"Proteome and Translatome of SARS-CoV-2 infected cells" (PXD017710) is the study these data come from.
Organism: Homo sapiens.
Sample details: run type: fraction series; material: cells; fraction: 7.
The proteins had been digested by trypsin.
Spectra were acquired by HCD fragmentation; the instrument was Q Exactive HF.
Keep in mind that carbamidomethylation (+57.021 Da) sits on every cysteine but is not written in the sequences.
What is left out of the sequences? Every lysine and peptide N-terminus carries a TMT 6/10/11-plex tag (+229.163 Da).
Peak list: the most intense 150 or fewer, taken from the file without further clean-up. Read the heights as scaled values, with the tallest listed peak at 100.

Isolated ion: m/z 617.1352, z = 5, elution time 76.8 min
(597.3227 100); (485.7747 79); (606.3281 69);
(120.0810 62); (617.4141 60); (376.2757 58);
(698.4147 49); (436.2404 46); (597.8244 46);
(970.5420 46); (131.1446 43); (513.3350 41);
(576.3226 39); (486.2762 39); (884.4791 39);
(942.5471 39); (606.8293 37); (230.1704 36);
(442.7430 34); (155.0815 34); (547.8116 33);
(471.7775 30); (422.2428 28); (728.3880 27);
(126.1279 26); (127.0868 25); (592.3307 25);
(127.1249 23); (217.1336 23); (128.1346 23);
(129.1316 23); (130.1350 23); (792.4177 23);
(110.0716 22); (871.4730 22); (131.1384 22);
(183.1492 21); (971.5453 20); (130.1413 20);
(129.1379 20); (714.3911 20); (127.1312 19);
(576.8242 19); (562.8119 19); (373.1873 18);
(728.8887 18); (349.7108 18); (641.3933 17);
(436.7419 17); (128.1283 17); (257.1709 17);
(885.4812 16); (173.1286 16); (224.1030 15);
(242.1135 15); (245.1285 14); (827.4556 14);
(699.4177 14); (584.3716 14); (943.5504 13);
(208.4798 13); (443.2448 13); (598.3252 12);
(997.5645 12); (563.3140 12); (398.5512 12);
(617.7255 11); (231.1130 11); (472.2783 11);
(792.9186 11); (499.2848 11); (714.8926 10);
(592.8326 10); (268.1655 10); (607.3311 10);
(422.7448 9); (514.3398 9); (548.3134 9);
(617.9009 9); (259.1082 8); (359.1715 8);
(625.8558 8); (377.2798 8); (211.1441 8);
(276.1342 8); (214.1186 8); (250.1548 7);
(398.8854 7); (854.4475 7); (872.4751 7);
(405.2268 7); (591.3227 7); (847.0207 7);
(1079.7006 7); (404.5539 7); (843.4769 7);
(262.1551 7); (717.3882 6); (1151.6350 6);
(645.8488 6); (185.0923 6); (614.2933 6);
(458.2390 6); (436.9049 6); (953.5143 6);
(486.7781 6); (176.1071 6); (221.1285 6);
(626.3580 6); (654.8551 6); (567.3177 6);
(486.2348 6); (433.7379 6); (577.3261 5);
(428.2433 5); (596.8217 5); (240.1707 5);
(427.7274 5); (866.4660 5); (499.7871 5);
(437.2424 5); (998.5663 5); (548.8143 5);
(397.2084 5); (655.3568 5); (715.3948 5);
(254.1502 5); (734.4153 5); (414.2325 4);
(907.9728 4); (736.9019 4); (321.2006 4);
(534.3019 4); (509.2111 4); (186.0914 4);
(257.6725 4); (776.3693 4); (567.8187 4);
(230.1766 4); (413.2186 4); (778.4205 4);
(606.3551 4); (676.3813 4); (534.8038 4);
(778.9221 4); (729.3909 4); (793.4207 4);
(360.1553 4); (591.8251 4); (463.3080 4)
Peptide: YRGQHVPGSPFQFTVGPLGEGGAHK 0.99
Chemical formula: C135[13C]8H215N37[15N]2O37
Precursor mass error: +1.5 ppm
Share of listed intensity explained: 82%
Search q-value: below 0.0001
Protein match: Filamin-C (FLNC, Q14315)
Protein positions: 2292-2316
Order not fixed by the main ion series: Y1-G3
Labelled peaks: y1 at 376.2757, y2 at 513.3350, y2^2 at 257.1709, y3 at 584.3716, y4 at 641.3933, y4^2 at 321.2006, y5 at 698.4147, y5^2 at 349.7108, y6 at 827.4556, y6^2 at 414.2325, y7 at 884.4791, y7^2 at 442.7430, y8 at 997.5645, y8^2 at 499.2848, y9^2 at 547.8116, y10 at 1151.6350, y10^2 at 576.3226, y11^2 at 625.8558, y12^2 at 676.3813, b3 at 606.3551, b4 at 734.4153, b5 at 871.4730, b5^2 at 436.2404, b6 at 970.5420, b6^2 at 485.7747, b7^2 at 534.3019, b8^2 at 562.8119, b9^2 at 606.3281, b9^3 at 404.5539, b10^2 at 654.8551, b10^3 at 436.9049, b11^2 at 728.3880, b12^2 at 792.4177, y6-H2O^2 at 405.2268, y7-H2O at 866.4660, y7-H2O^2 at 433.7379, y10-H2O^2 at 567.3177, b4-NH3 at 717.3882, b5-NH3 at 854.4475, b5-NH3^2 at 427.7274, b6-NH3 at 953.5143, b9-H2O^2 at 597.3227, b10-H2O^2 at 645.8488, a5 at 843.4769, a6 at 942.5471, internal PG-CO at 127.0868, internal PG at 155.0815, internal PL-CO at 183.1492, internal SP at 185.0923, internal PL at 211.1441, internal PF-CO at 217.1336, internal PGS-H2O at 224.1030, internal PGS at 242.1135, internal PF at 245.1285, internal VPG at 254.1502, internal GPL at 268.1655, internal FQ at 276.1342, internal PFQ at 373.1873, internal PLGE at 397.2084, internal PGSPF at 486.2348, internal PGSPFQ at 614.2933, imm(H) at 110.0716, imm(F) at 120.0810, intact tag at 230.1704, tag reporter at 126.1279, tag reporter at 127.1249, tag reporter at 127.1312, tag reporter at 128.1283, tag reporter at 128.1346, tag reporter at 129.1316, tag reporter at 129.1379, tag reporter at 130.1350, tag reporter at 130.1413, tag reporter at 131.1384, tag reporter at 131.1446, y2^2 isotope at 257.6725, y1 isotope at 377.2798, b5^2 isotope at 436.7419, b10^3 isotope at 437.2424, y7^2 isotope at 443.2448, b6^2 isotope at 486.2762, b6^2 2nd isotope at 486.7781, y8^2 isotope at 499.7871, y2 isotope at 514.3398, b7^2 isotope at 534.8038, y9^2 isotope at 548.3134, y9^2 2nd isotope at 548.8143, b8^2 isotope at 563.3140, y10-H2O^2 isotope at 567.8187, y10^2 isotope at 576.8242, y10^2 2nd isotope at 577.3261, b9-H2O^2 isotope at 597.8244, b9-H2O^2 2nd isotope at 598.3252, b9^2 isotope at 606.8293, b9^2 2nd isotope at 607.3311, y11^2 isotope at 626.3580, b10^2 isotope at 655.3568, y5 isotope at 699.4177, b11^2 isotope at 728.8887, b11^2 2nd isotope at 729.3909, b12^2 isotope at 792.9186, b12^2 2nd isotope at 793.4207, b5 isotope at 872.4751, y7 isotope at 885.4812, a6 isotope at 943.5504, b6 isotope at 971.5453, y8 isotope at 998.5663